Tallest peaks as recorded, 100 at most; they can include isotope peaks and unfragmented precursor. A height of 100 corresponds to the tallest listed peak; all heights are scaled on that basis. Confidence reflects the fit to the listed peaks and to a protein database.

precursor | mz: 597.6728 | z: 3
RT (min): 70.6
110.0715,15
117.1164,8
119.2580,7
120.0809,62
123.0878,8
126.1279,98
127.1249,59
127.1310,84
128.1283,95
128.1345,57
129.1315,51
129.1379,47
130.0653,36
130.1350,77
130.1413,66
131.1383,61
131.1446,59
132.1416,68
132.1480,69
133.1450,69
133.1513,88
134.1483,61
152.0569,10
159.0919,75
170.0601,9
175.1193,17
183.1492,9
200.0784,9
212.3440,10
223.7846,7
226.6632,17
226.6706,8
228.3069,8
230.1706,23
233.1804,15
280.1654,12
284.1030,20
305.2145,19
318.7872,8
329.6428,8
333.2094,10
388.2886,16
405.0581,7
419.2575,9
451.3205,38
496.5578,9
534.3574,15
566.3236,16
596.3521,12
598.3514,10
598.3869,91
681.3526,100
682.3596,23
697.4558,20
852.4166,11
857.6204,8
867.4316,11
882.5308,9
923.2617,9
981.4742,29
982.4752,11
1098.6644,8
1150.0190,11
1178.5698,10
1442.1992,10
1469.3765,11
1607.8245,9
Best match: (tmtpro)-GGFDWNLVFK(tmtpro)
Match probability: 99%
Other possibilities: n/a
Formula: C74[13C]14H129N15[15N]4O20; Theoretical neutral mass: 1790.0012 Da; Precursor mass error: -2.6 ppm; Protein match: Polypeptide N-acetylgalactosaminyltransferase 2 (GALNT2, Q10471); Residues: 272-281; Precursor neutral mass: 1789.997 Da; Residues the ladder does not order: G1-G2, V8-F9
Assignments: imm(F) = 120.0809, reporter ion = 126.1279, reporter ion = 127.1249, reporter ion = 127.1310, reporter ion = 128.1283, reporter ion = 128.1345, reporter ion = 129.1315, reporter ion = 129.1379, reporter ion = 130.1350, reporter ion = 130.1413, reporter ion = 131.1383, reporter ion = 131.1446, reporter ion = 132.1416, reporter ion = 132.1480, reporter ion = 133.1450, reporter ion = 133.1513, reporter ion = 134.1483, imm(W) = 159.0919, intact tag = 305.2145, b2+ = 419.2575, y1+ = 451.3205, b3+ = 566.3236, b4+ = 681.3526, b4+ M+1 = 682.3596, y3+ = 697.4558, b5+ = 867.4316, b6+ = 981.4742, b6+ M+1 = 982.4752

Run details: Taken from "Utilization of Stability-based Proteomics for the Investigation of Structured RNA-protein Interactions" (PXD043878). Species of origin: Homo sapiens. Sample details: strain: LNCaP; material: nuclear lysate. Cleavage enzyme: trypsin. Spectra were acquired by HCD fragmentation; the instrument was Orbitrap Exploris 480.